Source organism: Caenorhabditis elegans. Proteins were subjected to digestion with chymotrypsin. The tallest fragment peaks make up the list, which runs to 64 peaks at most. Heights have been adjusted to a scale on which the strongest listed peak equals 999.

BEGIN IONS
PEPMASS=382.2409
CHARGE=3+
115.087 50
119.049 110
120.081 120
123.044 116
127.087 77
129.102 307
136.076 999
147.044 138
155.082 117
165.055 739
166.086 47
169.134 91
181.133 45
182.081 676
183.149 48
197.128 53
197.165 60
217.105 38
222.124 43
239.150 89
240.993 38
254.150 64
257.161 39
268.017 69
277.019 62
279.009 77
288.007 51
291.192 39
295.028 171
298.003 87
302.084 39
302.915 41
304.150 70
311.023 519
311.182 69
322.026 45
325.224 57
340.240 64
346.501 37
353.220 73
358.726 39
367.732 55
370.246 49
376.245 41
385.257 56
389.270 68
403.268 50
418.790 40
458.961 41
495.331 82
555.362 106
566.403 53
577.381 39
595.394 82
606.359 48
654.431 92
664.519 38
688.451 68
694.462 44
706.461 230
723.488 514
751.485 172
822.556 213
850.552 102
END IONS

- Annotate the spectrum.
  182.08 is y1 +Y | 257.16 is b2 +KQ | 385.26 is b3 +K | 555.36 is b5 +LG | 751.49 is b7 +PV | 376.25 is b7^2+ | 850.55 is b8 +V | 239.15 is b2-H2O | 120.08 is b2-H2O^2+ | 367.73 is b7-NH3^2+ | 723.49 is a7 | 822.56 is a8 | 254.15 is GPV internal | 353.22 is GPVV internal | 370.25 is QKL internal | 136.08 is imm(Y)

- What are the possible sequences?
  1. KQKLGPVVIY (confidence 99%)